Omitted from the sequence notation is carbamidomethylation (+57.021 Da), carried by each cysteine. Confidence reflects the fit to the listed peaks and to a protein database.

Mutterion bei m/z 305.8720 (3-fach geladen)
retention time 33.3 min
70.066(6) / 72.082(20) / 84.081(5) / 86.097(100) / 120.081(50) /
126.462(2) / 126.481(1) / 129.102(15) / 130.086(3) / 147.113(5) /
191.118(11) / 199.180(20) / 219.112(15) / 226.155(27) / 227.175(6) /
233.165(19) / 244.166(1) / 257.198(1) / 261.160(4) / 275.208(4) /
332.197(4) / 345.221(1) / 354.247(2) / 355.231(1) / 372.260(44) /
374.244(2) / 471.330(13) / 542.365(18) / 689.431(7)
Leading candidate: LLFAVPKK
ID confidence: near certain, 99%
Modified residues: none
Calculated mass: 914.5953 Da
Precursor error: -1.3 ppm
Share of listed intensity explained: 99%
Backbone bonds with an ion: 6 of 7
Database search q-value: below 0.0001
Fragment assignments:
y1 +K: 147.113
y2 +K: 275.208
y3 +P: 372.260
y4 +V: 471.330
y5 +A: 542.365
y6 +F: 689.431
y6^2+: 345.221
b2 +LL: 227.175
b3 +F: 374.244
y1-H2O: 129.102
y1-NH3: 130.086
y2-H2O: 257.198
y3-H2O: 354.247
y3-NH3: 355.231
a2: 199.180
internal-FA-CO: 191.118
internal-FA: 219.112
internal-PK: 226.155
internal-LF-CO: 233.165
internal-LF: 261.160
internal-LFA: 332.197
P immonium: 70.066
V immonium: 72.082
K-NH3 immonium: 84.081
L/I immonium: 86.097
F immonium: 120.081

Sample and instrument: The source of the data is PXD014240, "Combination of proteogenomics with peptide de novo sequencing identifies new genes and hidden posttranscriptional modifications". Sample source (organism): Sordaria macrospora. Conditions of this sample: strain: R19027 (wild type); genotype: wild type; genome: PRJNA391581; material: mycelium; time: 7 days; medium: BMM liquid medium; method: trypsin digestion, pH 8. Digestion: trypsin.